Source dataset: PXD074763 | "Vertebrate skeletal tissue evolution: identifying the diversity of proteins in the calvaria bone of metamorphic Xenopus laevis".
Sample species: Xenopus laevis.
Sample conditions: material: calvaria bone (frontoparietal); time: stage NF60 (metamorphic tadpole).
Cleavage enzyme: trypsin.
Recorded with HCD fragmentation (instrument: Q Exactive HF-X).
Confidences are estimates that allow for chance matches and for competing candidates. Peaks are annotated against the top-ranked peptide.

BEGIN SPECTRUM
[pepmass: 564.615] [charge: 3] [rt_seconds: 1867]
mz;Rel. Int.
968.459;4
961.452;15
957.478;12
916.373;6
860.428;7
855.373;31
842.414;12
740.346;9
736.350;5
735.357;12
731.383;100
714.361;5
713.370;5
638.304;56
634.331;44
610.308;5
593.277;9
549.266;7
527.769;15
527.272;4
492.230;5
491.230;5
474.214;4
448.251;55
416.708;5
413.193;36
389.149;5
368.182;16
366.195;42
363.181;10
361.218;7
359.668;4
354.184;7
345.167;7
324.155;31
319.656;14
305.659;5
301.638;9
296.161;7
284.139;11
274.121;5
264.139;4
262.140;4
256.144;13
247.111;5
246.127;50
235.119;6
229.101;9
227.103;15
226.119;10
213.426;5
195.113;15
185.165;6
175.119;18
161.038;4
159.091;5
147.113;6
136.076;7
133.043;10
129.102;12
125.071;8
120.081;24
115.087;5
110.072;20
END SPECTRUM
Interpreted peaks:
  110.072 imm. H
  120.081 imm. F
  159.091 imm. W
  175.119 y1
  195.113 internal-PP
  226.119 internal-PQ
  227.103 internal-PE
  235.119 internal-HP
  247.111 b4-NH3^2
  256.144 internal-PW-CO
  284.139 internal-PW
  319.656 b5^2
  324.155 internal-PPE
  359.668 b6-NH3^2
  361.218 y3
  366.195 y6^2
  368.182 b6^2
  413.193 b3
  416.708 b7^2
  448.251 y4
  492.230 b4-H2O
  527.769 y9^2
  549.266 internal-PQPPE
  610.308 a5
  634.331 y5
  638.304 b5
  713.370 y6-H2O
  714.361 y6-NH3
  731.383 y6
  735.357 b6
  842.414 y7-H2O
  860.428 y7
  957.478 y8
  961.452 b8
Top hit: FQHPQPPEPWSSVR
Confidence in the match: 99%
PTMs: none | Elemental formula: C78H110N22O21 | Calculated monoisotopic mass: 1690.8216 Da | Share of listed intensity explained: 71% | Bonds covered: 9 of 13 | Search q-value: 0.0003
Probably co-isolated: C(+57.02)LDFTETDK [z=2] - y1 147.113, y2 262.140, b2 274.121, b3 389.149, y5 593.277, y6 740.346, y7 855.373, y8 968.459